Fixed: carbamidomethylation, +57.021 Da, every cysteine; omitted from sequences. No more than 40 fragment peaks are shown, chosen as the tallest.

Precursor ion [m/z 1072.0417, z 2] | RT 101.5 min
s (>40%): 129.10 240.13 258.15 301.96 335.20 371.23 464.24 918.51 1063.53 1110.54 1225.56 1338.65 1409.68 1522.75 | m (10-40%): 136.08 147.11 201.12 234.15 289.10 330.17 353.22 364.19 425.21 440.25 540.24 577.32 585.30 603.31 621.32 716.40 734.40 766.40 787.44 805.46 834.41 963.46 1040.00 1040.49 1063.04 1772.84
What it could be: {"EKLSYIALDFEQELETSK": "very high, 99%"}
Theoretical neutral mass: 2142.0732 Da; Mass error: -2.0 ppm; Explained intensity: 82%; Residues whose order the peaks leave open: E1-K2, S4-Y5, Q12-E13
Labelled peaks: 129.10 [y1-H2O], 136.08 [imm. Y], 147.11 [y1], 201.12 [internal LS], 234.15 [y2], 240.13 [b2-H2O], 258.15 [b2], 335.20 [y3], 353.22 [b3-H2O], 364.19 [internal LSY], 371.23 [b3], 440.25 [b4-H2O], 464.24 [y4], 577.32 [y5], 603.31 [b5-H2O], 621.32 [b5], 716.40 [b6-H2O], 734.40 [b6], 787.44 [b7-H2O], 805.46 [b7], 834.41 [y7], 963.46 [y8], 1063.04 [parent-H2O(2+)], 1063.53 [parent-NH3(2+)], 1110.54 [y9], 1225.56 [y10], 1338.65 [y11], 1409.68 [y12], 1522.75 [y13], 1772.84 [y15]

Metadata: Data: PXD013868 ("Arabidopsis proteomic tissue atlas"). In terms of species, the sample is from Arabidopsis thaliana. Peptides were generated by digestion with trypsin. Acquisition: HCD on Q Exactive HF.